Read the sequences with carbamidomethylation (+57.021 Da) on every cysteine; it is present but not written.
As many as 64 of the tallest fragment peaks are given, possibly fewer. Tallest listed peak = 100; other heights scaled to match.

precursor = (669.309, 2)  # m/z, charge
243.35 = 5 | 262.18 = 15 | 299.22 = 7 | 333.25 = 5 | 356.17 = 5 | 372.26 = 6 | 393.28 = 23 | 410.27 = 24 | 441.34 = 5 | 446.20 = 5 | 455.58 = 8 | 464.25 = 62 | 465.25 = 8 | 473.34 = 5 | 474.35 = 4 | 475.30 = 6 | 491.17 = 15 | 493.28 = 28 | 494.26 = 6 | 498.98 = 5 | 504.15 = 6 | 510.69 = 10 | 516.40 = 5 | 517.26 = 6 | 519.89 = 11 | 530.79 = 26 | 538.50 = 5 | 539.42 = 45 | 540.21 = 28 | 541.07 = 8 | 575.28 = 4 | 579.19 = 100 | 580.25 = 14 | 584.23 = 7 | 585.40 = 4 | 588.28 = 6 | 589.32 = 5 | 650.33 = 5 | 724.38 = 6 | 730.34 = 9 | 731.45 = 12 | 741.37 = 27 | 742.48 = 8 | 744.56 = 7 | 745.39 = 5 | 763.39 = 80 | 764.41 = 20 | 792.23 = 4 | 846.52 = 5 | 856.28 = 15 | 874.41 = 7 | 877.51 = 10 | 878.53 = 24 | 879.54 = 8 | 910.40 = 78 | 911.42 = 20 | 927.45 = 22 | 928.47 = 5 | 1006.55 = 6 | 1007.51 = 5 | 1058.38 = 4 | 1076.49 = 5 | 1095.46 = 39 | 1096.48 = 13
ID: EIGQM[+15.9949]LADAMDK
How sure: 99%
Matched intensity: 65% | Cleavages seen: 9 of 11 | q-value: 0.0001 | Residues the ladder does not order: E1-I2, D11-K12
Annotation: 579.19 y5, 763.39 y7, 910.40 y8, 464.25 y4, 539.42 y10-H2O²⁺, 1095.46 y10, 741.37 b7-H2O, 410.27 b4-H2O, 393.28 y3, 927.45 b9-H2O, 911.42 y8 iso1, 764.41 y7 iso1, 262.18 y2, 580.25 y5 iso1, 1096.48 y10 iso1, 519.89 y9²⁺, 742.48 b7-H2O iso1, 465.25 y4 iso1, 874.41 b8, 846.52 a8, 1076.49 b10, 446.20 y4-H2O, 650.33 y6, 575.28 b5

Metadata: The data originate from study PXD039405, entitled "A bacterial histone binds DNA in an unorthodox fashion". The sample: organism: Bdellovibrio bacteriovorus; material: cells; extract: sucrose gradient top fraction (soluble cytosolic proteins); method: LTQ Orbitrap Velos, CID, 120 min stepped gradient. Proteolysis was carried out with trypsin. MS/MS fragmentation: CID. Fragment m/z values are accurate only to about 0.5.